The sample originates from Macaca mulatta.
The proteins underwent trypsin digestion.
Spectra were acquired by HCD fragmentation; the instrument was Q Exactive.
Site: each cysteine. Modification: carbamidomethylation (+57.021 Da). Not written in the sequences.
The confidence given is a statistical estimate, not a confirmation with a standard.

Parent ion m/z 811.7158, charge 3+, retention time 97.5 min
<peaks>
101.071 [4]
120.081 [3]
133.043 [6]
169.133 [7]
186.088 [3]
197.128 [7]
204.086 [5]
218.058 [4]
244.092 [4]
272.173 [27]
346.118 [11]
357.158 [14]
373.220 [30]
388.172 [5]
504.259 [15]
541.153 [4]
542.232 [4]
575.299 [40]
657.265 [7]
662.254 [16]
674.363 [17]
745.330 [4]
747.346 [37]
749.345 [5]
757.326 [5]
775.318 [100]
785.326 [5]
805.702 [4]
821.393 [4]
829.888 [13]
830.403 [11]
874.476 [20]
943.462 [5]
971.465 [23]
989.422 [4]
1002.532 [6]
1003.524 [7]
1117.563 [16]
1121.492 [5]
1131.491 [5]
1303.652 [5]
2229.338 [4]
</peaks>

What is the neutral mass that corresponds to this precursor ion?
It comes to 2432.126 Da, via (m/z − 1.00728) × 3.

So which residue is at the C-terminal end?
The residue is arginine (R).

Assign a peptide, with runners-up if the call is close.
REECSIPVCGQDQVTVAMTPR - 99%

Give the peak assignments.
272.173: y2, 373.220: y3, 504.259: y4, 575.299: y5, 674.363: y6, 874.476: y8, 1002.532: y9, 1117.563: y10, 829.888: y15++, 662.254: b5, 388.172: b6++, 971.465: b8, 1131.491: b9, 821.393: y15-NH3++, 757.326: b6-H2O, 1121.492: b20-NH3++, 943.462: a8, 805.702: prec-H2O+++, 169.133: internal-PV-CO, 186.088: internal-GQ, 197.128: internal-PV, 218.058: internal-CG, 244.092: internal-QD, 346.118: internal-CGQ, 357.158: internal-PVC, 657.265: internal-PVCGQD, 101.071: Q immonium, 133.043: C(cam) immonium